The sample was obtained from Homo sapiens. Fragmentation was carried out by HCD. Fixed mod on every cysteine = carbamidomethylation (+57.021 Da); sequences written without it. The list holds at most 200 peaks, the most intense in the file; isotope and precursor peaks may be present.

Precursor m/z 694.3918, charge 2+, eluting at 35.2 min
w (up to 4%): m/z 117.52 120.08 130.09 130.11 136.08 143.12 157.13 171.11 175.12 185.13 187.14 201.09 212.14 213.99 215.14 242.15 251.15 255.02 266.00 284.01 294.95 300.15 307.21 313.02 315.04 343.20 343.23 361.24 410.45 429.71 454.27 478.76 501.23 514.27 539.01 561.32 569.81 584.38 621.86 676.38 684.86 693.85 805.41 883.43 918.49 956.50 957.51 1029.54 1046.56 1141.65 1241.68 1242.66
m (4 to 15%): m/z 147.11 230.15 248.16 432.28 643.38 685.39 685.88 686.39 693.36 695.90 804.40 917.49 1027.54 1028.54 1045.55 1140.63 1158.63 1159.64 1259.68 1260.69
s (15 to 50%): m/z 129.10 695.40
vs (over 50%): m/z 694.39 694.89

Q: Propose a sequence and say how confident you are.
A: KTIQLNEEALTK
Probability: 99%

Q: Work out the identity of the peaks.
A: [(129.10, "y(1)-H2O"), (130.09, "y(1)-NH3"), (130.11, "y(1)-H2O iso1"), (147.11, "y(1)"), (157.13, "int. AL-CO"), (185.13, "int. AL"), (187.14, "int. TI-CO"), (201.09, "int. EA"), (212.14, "b(2)-H2O"), (215.14, "int. TI"), (230.15, "b(2)"), (242.15, "int. IQ"), (248.16, "y(2)"), (343.20, "int. TIQ"), (343.23, "b(3)"), (361.24, "y(3)"), (432.28, "y(4)"), (454.27, "b(4)-NH3"), (478.76, "b(8)++"), (514.27, "b(9)++"), (561.32, "y(5)"), (584.38, "b(5)"), (685.88, "precursor-NH3++"), (686.39, "precursor-NH3++ iso1"), (694.39, "precursor++"), (694.89, "precursor++ iso1"), (695.40, "precursor++ iso2"), (695.90, "precursor++ iso3"), (804.40, "y(7)"), (805.41, "y(7) iso1"), (917.49, "y(8)"), (918.49, "y(8) iso1"), (956.50, "b(8)"), (957.51, "b(8) iso1"), (1027.54, "b(9)"), (1028.54, "b(9) iso1"), (1029.54, "b(9) iso2"), (1045.55, "y(9)"), (1046.56, "y(9) iso1"), (1140.63, "b(10)"), (1158.63, "y(10)"), (1159.64, "y(10) iso1"), (1241.68, "b(11)"), (1259.68, "y(11)"), (1260.69, "y(11) iso1")]